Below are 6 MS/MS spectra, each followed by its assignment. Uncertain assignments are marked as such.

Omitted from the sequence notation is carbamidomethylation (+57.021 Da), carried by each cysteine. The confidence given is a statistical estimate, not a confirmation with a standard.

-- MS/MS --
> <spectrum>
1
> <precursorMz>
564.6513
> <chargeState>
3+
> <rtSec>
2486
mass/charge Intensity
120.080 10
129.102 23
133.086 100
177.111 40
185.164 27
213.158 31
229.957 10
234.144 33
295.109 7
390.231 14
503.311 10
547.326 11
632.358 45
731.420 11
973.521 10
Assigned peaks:
234.14 → y2 +SK
390.23 → y4 +GV
503.31 → y5 +L
632.36 → y6 +E
731.42 → y7 +V
973.52 → y10 +GNA
213.16 → b2 +VL
129.10 → y1-H2O
185.16 → a2
295.11 → MY internal
Candidate: VLVMYLGNAVELGVSK
Estimated probability: 90%

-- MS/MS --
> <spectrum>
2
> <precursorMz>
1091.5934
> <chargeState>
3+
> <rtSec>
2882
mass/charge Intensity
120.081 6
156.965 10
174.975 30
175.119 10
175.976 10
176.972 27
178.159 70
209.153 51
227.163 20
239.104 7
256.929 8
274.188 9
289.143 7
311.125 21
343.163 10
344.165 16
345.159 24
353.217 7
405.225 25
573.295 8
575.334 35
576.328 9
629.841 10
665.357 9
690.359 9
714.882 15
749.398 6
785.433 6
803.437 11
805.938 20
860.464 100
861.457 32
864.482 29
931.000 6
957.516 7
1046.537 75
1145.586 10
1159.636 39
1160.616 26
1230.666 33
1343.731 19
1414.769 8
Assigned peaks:
175.12 → y1 +R
274.19 → y2 +V
405.23 → y3 +M
575.33 → y5 +GI
690.36 → y6 +D
803.44 → y7 +I
860.46 → y8 +G
1159.64 → y10 +LW
1230.67 → y11 +A
1343.73 → y12 +L
1414.77 → y13 +A
1145.59 → b10
785.43 → y7-H2O
343.16 → GIDG internal
Candidate: QETMQTTLIVLAVSIVMALALWGIDGIMVR
Estimated probability: 90%

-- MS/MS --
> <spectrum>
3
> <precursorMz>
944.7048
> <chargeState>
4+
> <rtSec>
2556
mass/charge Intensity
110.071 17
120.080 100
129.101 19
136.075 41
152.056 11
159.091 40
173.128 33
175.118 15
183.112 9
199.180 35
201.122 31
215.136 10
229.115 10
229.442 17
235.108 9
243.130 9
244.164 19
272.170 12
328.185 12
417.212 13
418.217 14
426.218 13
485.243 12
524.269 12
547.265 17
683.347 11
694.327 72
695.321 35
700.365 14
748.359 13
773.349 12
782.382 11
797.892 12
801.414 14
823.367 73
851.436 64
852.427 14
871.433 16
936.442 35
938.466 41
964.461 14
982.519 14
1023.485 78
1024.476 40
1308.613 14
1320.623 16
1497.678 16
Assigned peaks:
175.12 → y1 +R
418.22 → y3 +GW
547.27 → y4 +E
694.33 → y5 +F
823.37 → y6 +E
1023.49 → y8 +SL
1308.61 → y11 +DGI
1320.62 → b22++
485.24 → b4-H2O
199.18 → a2
173.13 → SI-CO internal
183.11 → SI-H2O internal
201.12 → SI internal
229.12 → ID internal
235.11 → FS internal
110.07 → immonium H
120.08 → immonium F
136.08 → immonium Y
159.09 → immonium W
Candidate: LIM(ox)EQVYLHYYENSIHFSAIDGISLEFEGWR
Estimated probability: 90%

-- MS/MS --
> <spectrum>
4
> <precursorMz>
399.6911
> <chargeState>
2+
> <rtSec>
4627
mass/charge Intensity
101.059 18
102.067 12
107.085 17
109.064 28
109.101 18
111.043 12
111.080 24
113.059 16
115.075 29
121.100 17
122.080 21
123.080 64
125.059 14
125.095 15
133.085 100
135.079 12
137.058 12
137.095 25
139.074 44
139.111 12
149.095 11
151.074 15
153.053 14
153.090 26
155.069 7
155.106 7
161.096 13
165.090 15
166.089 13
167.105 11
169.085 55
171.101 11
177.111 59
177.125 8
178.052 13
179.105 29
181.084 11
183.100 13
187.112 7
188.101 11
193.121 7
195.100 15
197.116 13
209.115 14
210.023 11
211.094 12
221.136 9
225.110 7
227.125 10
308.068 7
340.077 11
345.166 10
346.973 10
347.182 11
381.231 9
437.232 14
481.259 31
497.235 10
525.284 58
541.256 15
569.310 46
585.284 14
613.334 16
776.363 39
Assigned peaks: no ion series assigned
Candidate: unknown

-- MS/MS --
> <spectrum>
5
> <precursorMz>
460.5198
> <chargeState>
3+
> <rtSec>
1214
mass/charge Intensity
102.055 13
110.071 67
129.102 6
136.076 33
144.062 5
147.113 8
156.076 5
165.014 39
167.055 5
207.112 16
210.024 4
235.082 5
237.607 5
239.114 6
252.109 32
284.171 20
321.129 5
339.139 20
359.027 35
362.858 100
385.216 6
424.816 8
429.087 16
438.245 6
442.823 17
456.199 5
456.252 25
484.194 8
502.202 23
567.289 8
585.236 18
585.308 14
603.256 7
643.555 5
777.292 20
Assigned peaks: no ion series assigned
Candidate: not identified

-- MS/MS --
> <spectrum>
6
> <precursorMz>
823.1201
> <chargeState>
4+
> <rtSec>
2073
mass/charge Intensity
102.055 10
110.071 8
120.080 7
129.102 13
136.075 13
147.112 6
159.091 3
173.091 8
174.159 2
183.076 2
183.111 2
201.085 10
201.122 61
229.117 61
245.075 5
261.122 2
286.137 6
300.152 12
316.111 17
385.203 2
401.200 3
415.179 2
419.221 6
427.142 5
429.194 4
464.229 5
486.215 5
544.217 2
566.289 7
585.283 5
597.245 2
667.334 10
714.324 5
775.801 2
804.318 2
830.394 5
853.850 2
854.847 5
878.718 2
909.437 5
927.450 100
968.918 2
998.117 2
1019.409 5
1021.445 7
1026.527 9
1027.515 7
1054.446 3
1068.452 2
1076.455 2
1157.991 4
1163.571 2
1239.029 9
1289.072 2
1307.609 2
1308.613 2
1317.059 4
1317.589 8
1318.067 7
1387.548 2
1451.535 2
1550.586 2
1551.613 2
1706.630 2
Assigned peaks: no ion series assigned
Candidate: none found

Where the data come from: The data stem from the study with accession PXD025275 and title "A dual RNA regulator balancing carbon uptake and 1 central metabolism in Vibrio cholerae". Organism: Vibrio cholerae O1 biovar El Tor str. N16961. Co-immunoprecipitation proteomics to identify proteins binding the small protein VcdP in Vibrio cholerae. Wild-type cells carrying an empty vector control or a SPA-tagged VcdP over-expression plasmid were pulled down with anti-FLAG antibody, in three replicates each. Sample conditions: material: cell lysate immunoprecipitate; genotype: wild type with SPA-tagged vcdP over-expression plasmid; treatment: anti-FLAG pull-down; medium: LB; time: mid-log phase. Protease used: trypsin. The instrument was Q Exactive Plus, and the fragmentation method was HCD.